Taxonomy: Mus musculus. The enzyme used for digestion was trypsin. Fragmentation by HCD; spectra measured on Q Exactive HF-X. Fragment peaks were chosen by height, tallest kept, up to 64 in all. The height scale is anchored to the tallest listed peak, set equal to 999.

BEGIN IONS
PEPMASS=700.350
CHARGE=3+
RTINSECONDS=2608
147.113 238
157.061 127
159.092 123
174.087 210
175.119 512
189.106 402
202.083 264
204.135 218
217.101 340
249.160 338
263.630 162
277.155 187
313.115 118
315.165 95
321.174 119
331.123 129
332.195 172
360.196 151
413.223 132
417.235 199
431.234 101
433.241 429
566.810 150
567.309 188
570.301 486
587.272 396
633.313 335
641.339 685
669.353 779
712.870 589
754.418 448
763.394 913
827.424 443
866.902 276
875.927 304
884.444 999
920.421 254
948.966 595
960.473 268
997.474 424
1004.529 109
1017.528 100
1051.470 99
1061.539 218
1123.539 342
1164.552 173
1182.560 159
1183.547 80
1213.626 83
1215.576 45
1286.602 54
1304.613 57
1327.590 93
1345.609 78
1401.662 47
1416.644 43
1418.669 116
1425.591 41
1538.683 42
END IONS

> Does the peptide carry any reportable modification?
No.

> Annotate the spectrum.
147.11 [y1+], 189.11 [a2+], 204.14 [y2+], 217.10 [b2+], 249.16 [int(YL-CO)], 277.16 [int(YL)], 315.17 [y3-NH3+], 321.17 [y6++], 332.20 [y3+], 413.22 [b4-H2O+], 431.23 [b4+], 433.24 [y4+], 570.30 [y5+], 641.34 [y6+], 754.42 [y7+], 875.93 [b16-NH3++], 1004.53 [y9+], 1061.54 [y10+], 1164.55 [b11-H2O+], 1182.56 [b11+], 1286.60 [y12-H2O+], 1304.61 [y12+], 1345.61 [b12+], 1418.67 [y13+]

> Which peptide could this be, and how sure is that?
LCLTLHNNEGSYLAHTQGK
Confidence: high, 99%

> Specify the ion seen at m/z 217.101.
That peak, m/z 217.101, is b2+: the first 2 residues (LC), charge 1+.

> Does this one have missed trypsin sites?
There are none.

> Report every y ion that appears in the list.
y1, y2, y3, y4, y5, y6, y7, y9, y10, y12 and y13.